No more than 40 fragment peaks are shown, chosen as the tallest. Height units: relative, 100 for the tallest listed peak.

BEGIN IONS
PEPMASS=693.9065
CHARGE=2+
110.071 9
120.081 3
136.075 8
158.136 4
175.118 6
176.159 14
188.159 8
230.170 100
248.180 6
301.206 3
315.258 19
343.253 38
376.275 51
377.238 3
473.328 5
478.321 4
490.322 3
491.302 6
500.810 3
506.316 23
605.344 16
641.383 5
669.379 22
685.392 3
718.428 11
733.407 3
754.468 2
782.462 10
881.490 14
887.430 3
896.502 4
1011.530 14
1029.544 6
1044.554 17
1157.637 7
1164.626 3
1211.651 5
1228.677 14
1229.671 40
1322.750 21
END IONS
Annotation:
mz,ion
136.075,imm(Y)
230.170,tag ion
315.258,a1+
343.253,b1+
376.275,y1+
478.321,a2+
491.302,y2+
506.316,b2+
605.344,y3+
641.383,a3+
669.379,b3+
685.392,prec-NH3++
718.428,y4+
754.468,a4+
782.462,b4+
881.490,y5+
896.502,b5+
1011.530,b6+
1044.554,y6+
Likeliest peptide: (tmt)-LYYINDK(tmt)
P(correct): 0.99
Chemical formula: C60[13C]8H105N11[15N]2O17
Precursor mass error: +1.7 ppm
Share of listed intensity explained: 68%
Cleavages seen: 6 of 6
Neutral mass: 1385.798 Da

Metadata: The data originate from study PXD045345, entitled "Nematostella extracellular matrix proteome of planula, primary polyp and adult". Organism of origin: Nematostella vectensis. Sample conditions: material: decellularized mesoglea (extracellular matrix). Digestion of the proteins employed trypsin. Data acquired on Q Exactive.